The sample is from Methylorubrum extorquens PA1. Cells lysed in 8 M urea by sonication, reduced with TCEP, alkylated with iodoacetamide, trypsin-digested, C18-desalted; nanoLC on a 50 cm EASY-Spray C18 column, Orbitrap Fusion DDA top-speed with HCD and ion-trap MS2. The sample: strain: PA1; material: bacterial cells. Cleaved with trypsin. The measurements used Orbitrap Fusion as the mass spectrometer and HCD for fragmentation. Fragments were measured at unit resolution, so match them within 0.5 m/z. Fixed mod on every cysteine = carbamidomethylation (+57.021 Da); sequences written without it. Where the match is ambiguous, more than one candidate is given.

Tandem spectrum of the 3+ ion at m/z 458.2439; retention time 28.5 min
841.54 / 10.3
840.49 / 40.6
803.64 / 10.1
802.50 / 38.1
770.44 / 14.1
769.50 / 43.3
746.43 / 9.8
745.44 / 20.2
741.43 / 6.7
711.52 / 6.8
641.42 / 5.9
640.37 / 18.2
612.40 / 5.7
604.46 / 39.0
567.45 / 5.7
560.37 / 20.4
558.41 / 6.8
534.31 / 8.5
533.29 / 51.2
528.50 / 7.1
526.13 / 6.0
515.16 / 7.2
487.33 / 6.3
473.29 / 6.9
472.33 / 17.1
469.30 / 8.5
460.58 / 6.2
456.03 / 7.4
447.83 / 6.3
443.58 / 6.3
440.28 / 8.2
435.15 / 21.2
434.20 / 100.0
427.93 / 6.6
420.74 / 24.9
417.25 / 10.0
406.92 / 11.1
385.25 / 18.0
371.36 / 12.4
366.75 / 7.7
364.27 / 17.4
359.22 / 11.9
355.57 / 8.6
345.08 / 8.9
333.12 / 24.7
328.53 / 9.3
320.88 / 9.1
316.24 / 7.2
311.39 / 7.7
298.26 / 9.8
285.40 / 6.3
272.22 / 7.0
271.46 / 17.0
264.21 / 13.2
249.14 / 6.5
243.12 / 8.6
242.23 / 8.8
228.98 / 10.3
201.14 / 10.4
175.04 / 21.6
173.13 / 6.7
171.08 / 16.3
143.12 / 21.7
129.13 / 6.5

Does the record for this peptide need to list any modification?
No.

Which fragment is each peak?
175.04: y(1) or a(2) | 285.40: b(5)++ | 316.24: y(3)-NH3 | 320.88: b(6)++ | 333.12: y(3) | 359.22: b(3) | 417.25: y(4)-NH3 | 420.74: b(8)++ | 434.20: y(4) | 435.15: y(4) isotope | 472.33: b(4) | 473.29: b(4) isotope | 533.29: y(5) | 534.31: y(5) isotope | 604.46: y(6) | 640.37: b(6) | 641.42: b(6) isotope | 769.50: b(7) | 770.44: b(7) isotope | 840.49: b(8) | 841.54: b(8) isotope

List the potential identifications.
SDRLPAEAVTSAR (secure)